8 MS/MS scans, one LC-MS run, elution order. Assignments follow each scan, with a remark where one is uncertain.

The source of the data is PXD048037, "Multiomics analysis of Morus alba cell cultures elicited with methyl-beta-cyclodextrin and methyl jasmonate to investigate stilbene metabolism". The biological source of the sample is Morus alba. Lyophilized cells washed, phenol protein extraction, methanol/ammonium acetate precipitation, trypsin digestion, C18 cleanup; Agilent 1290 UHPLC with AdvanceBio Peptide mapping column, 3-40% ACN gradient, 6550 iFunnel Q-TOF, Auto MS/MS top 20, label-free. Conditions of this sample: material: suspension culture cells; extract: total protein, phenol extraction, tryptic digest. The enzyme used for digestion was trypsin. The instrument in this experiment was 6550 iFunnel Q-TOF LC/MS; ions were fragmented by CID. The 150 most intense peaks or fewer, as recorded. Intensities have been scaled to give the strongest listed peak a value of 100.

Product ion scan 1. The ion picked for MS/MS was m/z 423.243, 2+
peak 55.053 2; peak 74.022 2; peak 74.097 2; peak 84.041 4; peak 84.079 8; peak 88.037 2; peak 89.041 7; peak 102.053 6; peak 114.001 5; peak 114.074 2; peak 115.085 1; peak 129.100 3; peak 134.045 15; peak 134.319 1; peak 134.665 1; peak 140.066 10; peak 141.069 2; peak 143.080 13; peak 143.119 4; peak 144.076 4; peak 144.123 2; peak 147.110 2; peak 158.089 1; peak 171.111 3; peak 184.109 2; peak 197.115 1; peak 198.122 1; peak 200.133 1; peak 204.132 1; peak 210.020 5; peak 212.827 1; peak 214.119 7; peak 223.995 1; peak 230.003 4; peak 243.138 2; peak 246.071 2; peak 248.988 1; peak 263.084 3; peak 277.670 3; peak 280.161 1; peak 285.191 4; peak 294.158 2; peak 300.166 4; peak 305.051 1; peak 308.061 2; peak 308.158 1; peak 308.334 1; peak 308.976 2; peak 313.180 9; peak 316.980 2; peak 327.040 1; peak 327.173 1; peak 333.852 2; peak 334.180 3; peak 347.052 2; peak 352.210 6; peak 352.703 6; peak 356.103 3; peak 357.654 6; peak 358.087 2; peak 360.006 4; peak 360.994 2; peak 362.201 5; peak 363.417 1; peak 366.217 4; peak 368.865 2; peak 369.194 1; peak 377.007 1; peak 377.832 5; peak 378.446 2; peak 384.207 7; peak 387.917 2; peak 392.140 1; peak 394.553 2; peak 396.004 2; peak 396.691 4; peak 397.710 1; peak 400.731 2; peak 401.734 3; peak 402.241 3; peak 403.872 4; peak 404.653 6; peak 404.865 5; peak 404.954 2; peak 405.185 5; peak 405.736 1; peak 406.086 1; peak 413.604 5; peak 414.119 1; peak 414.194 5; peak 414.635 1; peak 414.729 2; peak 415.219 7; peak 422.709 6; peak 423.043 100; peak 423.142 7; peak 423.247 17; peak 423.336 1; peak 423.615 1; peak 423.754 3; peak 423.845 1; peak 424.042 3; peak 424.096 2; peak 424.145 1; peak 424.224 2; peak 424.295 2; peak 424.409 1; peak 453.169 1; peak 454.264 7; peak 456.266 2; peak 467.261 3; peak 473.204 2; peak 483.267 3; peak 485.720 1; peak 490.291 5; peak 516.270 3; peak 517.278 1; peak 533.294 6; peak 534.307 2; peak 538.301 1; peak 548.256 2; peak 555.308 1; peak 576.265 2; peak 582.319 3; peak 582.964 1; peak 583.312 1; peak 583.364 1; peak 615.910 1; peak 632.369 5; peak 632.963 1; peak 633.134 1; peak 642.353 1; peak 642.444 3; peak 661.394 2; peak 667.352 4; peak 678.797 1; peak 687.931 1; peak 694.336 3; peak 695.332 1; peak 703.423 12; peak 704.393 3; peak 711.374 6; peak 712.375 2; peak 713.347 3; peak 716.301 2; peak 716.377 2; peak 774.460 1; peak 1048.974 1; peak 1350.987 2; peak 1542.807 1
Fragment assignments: 147.110 y1 +K, 204.132 y2 +G, 362.201 y4 +AS, 533.294 y5 +K[Carbamyl], 632.369 y6 +V, 703.423 y7 +A, 352.210 y7++, 774.460 y8 +A, 143.080 b2 +AA, 214.119 b3 +A, 313.180 b4 +V, 642.353 b7 +K[Carbamyl]AS, 129.100 y1-H2O, 516.270 y5-NH3, 467.261 b5-NH3, 538.301 b6-NH3, 115.085 a2, 285.191 a4, 414.729 precursor-NH3++, 517.278 y5-NH3 13C
Top candidate: AAAVK[Carbamyl]ASGK (probable, 85%); alternatively anything else (unlikely, 15%)
Stretches of unproven order: A6-S7

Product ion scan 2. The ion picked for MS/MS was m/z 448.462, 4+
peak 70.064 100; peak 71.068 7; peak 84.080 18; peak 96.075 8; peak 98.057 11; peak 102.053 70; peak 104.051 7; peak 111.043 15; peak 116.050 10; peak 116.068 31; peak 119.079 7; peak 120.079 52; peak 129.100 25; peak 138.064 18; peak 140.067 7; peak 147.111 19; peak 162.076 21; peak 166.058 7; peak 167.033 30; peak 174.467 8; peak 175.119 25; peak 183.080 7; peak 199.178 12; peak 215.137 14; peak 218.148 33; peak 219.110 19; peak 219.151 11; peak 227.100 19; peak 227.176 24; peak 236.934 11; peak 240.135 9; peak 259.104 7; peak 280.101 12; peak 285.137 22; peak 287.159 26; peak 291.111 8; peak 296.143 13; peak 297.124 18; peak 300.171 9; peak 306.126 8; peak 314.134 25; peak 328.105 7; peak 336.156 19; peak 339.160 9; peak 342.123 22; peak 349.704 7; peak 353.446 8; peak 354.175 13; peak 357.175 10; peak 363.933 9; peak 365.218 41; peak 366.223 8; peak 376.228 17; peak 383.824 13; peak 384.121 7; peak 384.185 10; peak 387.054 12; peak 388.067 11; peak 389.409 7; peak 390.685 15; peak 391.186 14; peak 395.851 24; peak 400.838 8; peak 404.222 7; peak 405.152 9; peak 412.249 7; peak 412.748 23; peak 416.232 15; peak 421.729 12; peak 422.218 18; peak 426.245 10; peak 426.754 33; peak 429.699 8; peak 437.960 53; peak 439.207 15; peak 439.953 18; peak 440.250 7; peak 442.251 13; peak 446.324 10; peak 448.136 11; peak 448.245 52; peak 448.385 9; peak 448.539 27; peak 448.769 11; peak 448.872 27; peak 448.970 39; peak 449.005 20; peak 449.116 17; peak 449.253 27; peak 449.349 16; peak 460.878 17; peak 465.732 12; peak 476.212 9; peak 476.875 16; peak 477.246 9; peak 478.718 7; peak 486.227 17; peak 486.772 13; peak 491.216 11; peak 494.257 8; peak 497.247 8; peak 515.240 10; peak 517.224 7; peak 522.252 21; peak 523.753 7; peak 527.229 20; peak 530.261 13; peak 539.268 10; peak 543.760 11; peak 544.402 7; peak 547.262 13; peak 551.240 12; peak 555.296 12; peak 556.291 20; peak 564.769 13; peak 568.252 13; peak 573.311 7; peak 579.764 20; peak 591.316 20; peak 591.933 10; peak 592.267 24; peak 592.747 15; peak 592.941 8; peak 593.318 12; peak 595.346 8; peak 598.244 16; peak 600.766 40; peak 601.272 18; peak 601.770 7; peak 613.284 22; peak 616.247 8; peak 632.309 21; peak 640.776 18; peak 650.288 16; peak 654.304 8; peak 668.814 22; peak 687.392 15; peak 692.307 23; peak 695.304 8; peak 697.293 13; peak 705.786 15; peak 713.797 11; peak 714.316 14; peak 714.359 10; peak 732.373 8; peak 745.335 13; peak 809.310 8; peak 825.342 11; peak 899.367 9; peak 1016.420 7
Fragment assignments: 147.111 y1 +K, 218.148 y2 +A, 365.218 y3 +F, 494.257 y4 +E, 591.316 y5 +P, 539.268 y9++, 285.137 b2 +FH, 714.316 b5 +K[Carbamyl]EE, 486.227 b7++ +EK, 600.766 b9++ +ND, 476.212 b11+++ +PE, 573.311 y5-H2O, 287.159 y5-H2O++, 465.732 y8-H2O++, 530.261 y9-H2O++, 745.335 y12-NH3++, 439.207 b3-NH3, 568.252 b4-NH3, 697.293 b5-NH3, 825.342 b6-H2O, 640.776 b10-NH3++, 70.064 Imm-P, 84.080 Imm-K-NH3, 102.053 Imm-E, 120.079 Imm-F, 71.068 Imm-P 13C, 219.151 y2 13C, 366.223 y3 13C, 601.272 b9++ 13C, 601.770 b9++ 13C2
Top candidate: FHK[Carbamyl]EEEKNDPEFAK (likely, 80%); alternatively anything else (unlikely, 20%)

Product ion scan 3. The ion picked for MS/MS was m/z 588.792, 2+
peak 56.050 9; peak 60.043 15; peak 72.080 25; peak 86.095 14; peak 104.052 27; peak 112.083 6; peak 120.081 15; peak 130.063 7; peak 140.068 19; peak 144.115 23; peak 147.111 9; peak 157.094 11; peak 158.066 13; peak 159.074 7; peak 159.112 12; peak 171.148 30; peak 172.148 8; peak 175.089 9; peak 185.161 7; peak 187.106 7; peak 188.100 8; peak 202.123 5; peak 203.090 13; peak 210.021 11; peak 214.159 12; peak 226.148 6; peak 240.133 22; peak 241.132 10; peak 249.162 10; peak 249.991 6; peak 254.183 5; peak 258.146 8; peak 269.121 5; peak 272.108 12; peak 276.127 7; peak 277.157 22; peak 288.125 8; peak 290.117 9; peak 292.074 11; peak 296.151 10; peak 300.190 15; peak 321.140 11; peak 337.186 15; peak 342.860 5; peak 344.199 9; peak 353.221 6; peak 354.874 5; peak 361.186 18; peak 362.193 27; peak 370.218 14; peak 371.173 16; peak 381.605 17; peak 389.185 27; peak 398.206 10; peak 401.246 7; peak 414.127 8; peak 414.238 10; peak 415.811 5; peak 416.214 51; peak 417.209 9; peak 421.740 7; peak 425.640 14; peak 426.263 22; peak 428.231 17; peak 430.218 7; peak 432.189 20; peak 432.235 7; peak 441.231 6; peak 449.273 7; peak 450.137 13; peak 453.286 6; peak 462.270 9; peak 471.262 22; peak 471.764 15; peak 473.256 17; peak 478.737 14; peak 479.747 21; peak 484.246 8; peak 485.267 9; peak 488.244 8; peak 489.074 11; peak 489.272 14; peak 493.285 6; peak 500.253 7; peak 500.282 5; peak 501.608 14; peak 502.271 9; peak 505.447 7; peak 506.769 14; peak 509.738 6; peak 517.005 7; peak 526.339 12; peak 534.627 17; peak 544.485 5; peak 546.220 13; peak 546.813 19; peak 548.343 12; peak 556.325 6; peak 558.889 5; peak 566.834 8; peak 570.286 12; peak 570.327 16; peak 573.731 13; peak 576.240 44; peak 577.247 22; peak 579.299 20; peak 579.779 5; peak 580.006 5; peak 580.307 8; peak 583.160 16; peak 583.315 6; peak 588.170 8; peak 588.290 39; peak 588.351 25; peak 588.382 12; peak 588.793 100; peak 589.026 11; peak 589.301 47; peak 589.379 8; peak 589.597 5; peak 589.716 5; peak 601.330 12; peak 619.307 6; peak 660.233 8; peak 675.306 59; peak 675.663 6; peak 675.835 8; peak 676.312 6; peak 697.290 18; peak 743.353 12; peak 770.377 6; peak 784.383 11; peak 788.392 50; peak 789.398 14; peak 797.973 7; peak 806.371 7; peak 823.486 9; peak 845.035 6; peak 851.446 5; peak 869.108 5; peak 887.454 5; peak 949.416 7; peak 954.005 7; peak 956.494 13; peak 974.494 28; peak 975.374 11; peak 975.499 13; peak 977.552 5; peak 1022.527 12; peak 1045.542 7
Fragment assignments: 147.111 y1 +K, 416.214 y4 +PDG, 576.240 y5 +C[Carbamidomethyl], 675.306 y6 +V, 788.392 y7 +L, 887.454 y8 +V, 974.494 y9 +S, 1045.542 y10 +A, 290.117 b3 +MAS, 389.185 b4 +V, 502.271 b5 +L, 601.330 b6 +V, 187.106 y2-NH3, 398.206 y4-H2O, 770.377 y7-H2O, 956.494 y9-H2O, 478.737 y9-H2O++, 272.108 b3-H2O, 371.173 b4-H2O, 583.315 b6-H2O, 743.353 b7-H2O, 175.089 a2, 579.779 precursor-H2O++, 588.793 precursor++, 240.133 internal-ASV-H2O, 258.146 internal-ASV, 300.190 internal-SVL, 60.043 Imm-S, 72.080 Imm-V, 86.095 Imm-L/I, 104.052 Imm-M, 577.247 y5 13C, 676.312 y6 13C, 789.398 y7 13C, 975.499 y9 13C
Top candidate: MASVLVC[Carbamidomethyl]PDGK (confident, 99%)
Stretches of unproven order: P8-G10

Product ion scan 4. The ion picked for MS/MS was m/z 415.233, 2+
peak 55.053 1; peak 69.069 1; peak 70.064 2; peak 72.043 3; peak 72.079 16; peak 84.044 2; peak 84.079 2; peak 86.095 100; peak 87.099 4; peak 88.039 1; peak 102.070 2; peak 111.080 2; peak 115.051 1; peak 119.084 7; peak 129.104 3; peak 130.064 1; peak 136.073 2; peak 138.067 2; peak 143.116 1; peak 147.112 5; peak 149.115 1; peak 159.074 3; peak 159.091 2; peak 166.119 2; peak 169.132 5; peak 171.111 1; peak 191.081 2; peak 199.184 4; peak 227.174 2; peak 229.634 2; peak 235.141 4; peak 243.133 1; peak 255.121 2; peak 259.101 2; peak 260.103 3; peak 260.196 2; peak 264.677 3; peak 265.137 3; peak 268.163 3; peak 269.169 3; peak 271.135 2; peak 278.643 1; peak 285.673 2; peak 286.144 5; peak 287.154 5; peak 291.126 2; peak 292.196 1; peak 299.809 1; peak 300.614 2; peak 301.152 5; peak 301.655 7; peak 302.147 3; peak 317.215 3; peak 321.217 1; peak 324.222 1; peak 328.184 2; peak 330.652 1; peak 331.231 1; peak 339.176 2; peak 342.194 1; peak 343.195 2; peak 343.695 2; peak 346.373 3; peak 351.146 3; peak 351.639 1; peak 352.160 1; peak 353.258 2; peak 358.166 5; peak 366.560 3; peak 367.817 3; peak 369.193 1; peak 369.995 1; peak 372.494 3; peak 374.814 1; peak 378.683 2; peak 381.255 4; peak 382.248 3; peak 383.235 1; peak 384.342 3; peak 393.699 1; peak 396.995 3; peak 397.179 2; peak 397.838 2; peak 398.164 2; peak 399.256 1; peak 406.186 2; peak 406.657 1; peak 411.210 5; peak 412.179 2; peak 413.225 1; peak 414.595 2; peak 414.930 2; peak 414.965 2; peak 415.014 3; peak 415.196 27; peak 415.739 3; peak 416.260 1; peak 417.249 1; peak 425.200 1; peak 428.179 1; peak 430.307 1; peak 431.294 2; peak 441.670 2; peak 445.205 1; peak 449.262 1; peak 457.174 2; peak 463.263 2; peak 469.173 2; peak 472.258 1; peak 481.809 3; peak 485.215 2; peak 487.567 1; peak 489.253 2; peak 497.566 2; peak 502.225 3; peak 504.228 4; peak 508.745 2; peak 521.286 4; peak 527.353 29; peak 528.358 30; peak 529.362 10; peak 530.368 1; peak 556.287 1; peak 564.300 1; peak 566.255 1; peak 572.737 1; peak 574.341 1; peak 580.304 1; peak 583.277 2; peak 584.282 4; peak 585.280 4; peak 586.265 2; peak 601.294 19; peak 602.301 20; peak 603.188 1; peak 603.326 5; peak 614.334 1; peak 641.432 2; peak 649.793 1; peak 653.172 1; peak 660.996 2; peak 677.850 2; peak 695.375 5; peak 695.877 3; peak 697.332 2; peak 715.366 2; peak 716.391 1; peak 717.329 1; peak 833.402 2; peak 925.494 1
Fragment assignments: -
Top candidate: not identified

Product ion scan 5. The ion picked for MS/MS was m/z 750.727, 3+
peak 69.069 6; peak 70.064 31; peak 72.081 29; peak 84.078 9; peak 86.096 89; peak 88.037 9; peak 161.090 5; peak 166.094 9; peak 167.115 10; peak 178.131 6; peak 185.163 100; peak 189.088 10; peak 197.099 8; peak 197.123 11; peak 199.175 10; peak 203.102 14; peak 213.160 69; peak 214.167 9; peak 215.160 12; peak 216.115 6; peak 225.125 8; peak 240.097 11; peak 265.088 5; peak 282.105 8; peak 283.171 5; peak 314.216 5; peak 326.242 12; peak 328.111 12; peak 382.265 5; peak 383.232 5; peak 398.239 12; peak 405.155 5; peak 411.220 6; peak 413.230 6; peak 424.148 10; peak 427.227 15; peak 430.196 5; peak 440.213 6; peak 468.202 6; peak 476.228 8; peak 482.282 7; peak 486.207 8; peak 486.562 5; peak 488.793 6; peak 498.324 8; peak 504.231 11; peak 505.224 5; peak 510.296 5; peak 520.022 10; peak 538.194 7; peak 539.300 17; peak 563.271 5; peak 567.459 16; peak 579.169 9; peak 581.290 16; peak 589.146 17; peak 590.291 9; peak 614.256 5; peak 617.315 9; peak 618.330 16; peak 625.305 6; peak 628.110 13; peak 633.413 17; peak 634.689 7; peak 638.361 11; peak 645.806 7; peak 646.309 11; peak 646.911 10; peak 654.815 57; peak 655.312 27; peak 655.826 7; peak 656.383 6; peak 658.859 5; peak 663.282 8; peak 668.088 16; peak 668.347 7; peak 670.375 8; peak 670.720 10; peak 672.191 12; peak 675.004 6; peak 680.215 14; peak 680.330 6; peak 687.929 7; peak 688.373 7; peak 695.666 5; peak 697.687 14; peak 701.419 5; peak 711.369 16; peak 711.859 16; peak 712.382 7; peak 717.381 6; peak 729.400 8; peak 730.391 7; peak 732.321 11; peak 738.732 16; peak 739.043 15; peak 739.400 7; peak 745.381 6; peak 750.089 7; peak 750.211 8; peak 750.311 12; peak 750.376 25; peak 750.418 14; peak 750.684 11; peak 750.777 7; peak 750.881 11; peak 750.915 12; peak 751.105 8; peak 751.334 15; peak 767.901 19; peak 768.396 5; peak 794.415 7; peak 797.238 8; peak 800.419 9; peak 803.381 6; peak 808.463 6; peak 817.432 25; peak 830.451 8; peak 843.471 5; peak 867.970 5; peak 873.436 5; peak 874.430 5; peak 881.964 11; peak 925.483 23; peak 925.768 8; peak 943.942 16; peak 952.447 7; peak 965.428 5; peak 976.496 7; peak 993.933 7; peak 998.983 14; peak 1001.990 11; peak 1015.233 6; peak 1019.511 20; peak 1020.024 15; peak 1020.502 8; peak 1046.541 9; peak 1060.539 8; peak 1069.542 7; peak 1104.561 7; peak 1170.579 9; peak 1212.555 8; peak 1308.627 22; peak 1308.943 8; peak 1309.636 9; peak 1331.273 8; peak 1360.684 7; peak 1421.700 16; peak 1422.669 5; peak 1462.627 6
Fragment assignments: 482.282 y4, 539.300 y5 +G, 638.361 y6 +V, 427.227 y8++ +NT, 1308.627 y12, 654.815 y12++, 1421.700 y13 +L, 711.369 y13++, 767.901 y14++ +I, 817.432 y15++ +V, 881.964 y16++ +E, 925.483 y17++ +S, 1019.511 y19++ +ST, 213.160 b2 +LV, 617.315 b6, 645.806 y12-H2O++, 646.309 y12-NH3++, 873.436 y16-NH3++, 1060.539 y20-NH3++, 383.232 b4-H2O, 185.163 a2, 189.088 internal-ST, 326.242 internal-VIL, 440.213 internal-LPNS[Formyl], 70.064 Imm-P, 72.081 Imm-V, 86.096 Imm-L/I, 655.312 y12++ 13C, 768.396 y14++ 13C, 1309.636 y12 13C
Top candidate: LVSTSEVILPNS[Formyl]ENTVGGHLR (possible, 55%); alternatively LVSTSEVILPNSENT[Formyl]VGGHLR (unlikely, 15%); alternatively anything else (unlikely, 30%)

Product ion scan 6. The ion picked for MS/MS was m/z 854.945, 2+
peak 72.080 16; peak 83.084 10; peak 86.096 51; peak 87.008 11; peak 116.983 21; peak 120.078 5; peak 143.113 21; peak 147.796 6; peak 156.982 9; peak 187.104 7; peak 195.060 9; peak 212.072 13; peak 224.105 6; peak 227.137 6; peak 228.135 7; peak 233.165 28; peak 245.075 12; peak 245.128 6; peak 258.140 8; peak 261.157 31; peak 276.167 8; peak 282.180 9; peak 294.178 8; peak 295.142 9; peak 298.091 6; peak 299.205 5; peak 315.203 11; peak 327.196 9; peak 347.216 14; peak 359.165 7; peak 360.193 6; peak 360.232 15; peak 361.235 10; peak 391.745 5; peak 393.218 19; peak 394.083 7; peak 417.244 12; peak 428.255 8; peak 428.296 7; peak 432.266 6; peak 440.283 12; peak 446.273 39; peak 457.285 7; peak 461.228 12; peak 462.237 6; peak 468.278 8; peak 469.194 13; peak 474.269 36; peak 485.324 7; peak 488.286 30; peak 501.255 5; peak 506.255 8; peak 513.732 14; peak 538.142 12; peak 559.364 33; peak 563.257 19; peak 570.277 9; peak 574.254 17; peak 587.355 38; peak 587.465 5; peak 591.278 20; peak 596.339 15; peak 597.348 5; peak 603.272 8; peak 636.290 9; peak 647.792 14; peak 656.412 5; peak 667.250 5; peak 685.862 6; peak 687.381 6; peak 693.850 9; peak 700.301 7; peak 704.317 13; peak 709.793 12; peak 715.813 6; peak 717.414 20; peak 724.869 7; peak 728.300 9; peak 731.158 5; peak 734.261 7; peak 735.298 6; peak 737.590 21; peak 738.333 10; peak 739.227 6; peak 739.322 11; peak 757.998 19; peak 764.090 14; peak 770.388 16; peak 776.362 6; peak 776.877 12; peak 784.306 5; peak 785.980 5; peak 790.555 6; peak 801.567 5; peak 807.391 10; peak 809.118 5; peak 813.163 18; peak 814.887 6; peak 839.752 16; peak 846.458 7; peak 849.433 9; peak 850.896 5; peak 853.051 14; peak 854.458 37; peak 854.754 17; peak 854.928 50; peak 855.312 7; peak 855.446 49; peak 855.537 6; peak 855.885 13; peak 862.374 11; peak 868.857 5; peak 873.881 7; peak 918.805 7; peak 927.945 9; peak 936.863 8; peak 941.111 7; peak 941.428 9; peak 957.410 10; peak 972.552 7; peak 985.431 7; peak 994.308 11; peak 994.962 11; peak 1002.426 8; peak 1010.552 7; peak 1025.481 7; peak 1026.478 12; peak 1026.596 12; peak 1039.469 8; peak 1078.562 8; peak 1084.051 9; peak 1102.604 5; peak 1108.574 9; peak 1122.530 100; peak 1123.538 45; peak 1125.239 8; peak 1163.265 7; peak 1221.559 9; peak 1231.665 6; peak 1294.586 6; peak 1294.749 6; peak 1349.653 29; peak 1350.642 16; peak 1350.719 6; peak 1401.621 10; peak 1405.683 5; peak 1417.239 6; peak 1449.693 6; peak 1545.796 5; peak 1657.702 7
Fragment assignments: 393.218 y3 +GFR[Methyl], 738.333 y6 +TED, 1025.481 y9 +SSL, 1122.530 y10 +P, 1349.653 y13 +GGL, 724.869 y14++ +V, 261.157 b2 +IF, 360.232 b3 +V, 417.244 b4 +G, 474.269 b5 +G, 587.355 b6 +L, 233.165 a2, 446.273 a5, 72.080 Imm-V, 86.096 Imm-L/I, 120.078 Imm-F, 1123.538 y10 13C
Top candidate: IFVGGLPSSLTEDGFR[Methyl] (unlikely, 35%); alternatively IFVGGLPSSLTED[Methyl]GFR (unlikely, 30%); alternatively IFVGGLPSSLTE[Methyl]DGFR (unlikely, 20%)

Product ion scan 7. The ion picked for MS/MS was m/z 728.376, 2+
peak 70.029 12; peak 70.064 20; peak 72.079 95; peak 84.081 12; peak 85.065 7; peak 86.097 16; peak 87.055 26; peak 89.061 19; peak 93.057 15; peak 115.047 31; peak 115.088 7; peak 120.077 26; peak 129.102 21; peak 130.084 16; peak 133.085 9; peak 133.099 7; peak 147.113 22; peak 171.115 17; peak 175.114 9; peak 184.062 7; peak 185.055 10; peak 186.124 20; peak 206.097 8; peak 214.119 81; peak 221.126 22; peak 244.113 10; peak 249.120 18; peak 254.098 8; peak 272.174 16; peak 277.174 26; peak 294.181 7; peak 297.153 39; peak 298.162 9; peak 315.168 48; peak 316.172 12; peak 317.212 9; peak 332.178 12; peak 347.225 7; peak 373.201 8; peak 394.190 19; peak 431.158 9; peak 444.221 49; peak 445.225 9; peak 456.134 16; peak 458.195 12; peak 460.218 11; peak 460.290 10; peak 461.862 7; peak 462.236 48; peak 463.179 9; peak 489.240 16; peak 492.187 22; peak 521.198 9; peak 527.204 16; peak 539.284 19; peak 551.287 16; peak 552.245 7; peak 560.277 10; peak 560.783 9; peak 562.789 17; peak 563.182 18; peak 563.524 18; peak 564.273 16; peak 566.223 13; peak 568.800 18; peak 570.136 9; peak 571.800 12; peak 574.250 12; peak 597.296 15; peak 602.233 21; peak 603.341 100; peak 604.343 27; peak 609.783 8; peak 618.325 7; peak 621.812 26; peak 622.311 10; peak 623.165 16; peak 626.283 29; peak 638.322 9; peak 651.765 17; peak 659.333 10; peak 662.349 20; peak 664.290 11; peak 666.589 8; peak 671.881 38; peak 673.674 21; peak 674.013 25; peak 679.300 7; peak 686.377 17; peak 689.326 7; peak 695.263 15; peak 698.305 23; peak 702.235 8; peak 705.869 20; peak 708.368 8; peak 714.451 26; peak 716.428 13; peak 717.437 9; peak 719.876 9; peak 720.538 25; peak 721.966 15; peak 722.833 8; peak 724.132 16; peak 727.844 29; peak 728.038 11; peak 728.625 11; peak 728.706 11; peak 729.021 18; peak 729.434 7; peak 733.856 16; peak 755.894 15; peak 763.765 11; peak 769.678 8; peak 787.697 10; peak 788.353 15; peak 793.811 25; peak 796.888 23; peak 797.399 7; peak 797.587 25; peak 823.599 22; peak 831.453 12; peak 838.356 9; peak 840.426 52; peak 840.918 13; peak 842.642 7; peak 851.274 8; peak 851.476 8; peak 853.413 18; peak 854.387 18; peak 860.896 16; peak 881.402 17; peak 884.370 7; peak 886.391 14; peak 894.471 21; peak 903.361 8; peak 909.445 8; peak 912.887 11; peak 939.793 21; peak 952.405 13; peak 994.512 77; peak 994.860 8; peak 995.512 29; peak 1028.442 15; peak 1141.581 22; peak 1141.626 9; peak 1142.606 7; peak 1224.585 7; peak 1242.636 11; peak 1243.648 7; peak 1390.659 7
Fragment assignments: 147.113 y1 +K, 317.212 y3 +GL, 603.341 y7, 716.428 y8 +L, 831.453 y9 +D, 994.512 y10 +Y, 1141.581 y11 +F, 1242.636 y12 +T, 621.812 y12++, 214.119 b2 +[Carbamyl]-AV, 315.168 b3 +T, 462.236 b4 +F, 853.413 b7 +YDL, 129.102 y1-H2O, 130.084 y1-NH3, 489.240 y10-NH3++, 562.789 y11-NH3++, 662.349 y13-H2O++, 297.153 b3-H2O, 444.221 b4-H2O, 87.055 a1, 186.124 a2, 719.876 precursor-NH3++, 72.079 Imm-V, 84.081 Imm-K-NH3, 86.097 Imm-L/I, 316.172 b3 13C, 445.225 b4-H2O 13C, 604.343 y7 13C, 622.311 y12++ 13C, 717.437 y8 13C, 995.512 y10 13C, 1243.648 y12 13C
Top candidate: [Carbamyl]-AVTFYDLGSAAGLK (probable, 90%)
Stretches of unproven order: A1-V2, G8-A11, G12-L13

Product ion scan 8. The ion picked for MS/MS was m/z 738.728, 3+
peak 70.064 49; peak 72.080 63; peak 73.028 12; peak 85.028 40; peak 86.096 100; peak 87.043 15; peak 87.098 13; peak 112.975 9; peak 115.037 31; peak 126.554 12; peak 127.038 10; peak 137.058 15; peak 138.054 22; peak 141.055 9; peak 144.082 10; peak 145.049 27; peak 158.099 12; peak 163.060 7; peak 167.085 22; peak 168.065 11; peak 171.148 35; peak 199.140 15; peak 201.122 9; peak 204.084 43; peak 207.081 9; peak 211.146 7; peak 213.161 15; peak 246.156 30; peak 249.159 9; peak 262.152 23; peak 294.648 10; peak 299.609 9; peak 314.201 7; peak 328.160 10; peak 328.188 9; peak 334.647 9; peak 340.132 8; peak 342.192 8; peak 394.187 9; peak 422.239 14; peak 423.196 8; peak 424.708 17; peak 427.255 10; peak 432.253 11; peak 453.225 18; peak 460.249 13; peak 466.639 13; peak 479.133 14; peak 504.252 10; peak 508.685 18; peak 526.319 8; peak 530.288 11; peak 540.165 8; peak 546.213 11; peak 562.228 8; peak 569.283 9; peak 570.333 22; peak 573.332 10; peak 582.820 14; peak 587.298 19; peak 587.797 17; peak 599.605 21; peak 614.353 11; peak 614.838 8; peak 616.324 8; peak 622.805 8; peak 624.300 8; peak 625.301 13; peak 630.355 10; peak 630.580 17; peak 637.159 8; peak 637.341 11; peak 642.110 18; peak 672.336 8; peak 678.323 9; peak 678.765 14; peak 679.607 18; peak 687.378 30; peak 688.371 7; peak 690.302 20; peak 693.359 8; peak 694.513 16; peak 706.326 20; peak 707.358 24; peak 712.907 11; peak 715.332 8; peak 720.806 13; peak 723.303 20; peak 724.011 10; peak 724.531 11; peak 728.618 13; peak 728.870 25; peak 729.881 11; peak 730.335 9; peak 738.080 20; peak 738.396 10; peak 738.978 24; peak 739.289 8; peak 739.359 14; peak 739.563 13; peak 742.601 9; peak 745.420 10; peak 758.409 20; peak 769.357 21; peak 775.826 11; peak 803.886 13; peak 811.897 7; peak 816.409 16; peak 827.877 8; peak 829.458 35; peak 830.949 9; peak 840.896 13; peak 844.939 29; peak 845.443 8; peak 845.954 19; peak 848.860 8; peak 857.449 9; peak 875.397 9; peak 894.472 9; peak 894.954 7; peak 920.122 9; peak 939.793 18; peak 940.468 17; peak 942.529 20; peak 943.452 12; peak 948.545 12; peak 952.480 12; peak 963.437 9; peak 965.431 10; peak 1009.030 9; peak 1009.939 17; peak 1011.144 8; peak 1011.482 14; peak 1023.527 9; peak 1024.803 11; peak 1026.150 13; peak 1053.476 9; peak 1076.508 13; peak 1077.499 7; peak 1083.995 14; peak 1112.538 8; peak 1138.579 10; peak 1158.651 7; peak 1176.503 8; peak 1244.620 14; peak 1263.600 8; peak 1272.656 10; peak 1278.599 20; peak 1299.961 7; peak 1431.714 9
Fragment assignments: 246.156 y2 +AR, 460.249 y4 +VD, 573.332 y5 +I, 630.355 y6 +G, 687.378 y7 +G, 758.409 y8 +A, 829.458 y9 +A, 942.529 y10 +I, 816.409 y16++, 844.939 y17++ +G, 894.472 y18++ +V, 199.140 b2 +VV, 427.255 b4 +DL, 526.319 b5 +V, 963.437 b9, 1076.508 b10 +I, 1272.656 b12 +PV, 171.148 a2, 328.188 internal-VDL, 70.064 Imm-P, 72.080 Imm-V, 86.096 Imm-L/I, 87.098 Imm-L/I 13C, 845.443 y17++ 13C
Top candidate: VVDLVGDQDIPVIAAGGIVDAR with a sodium ion in place of a proton (+21.982 Da); the site is not settled (probable, 90%)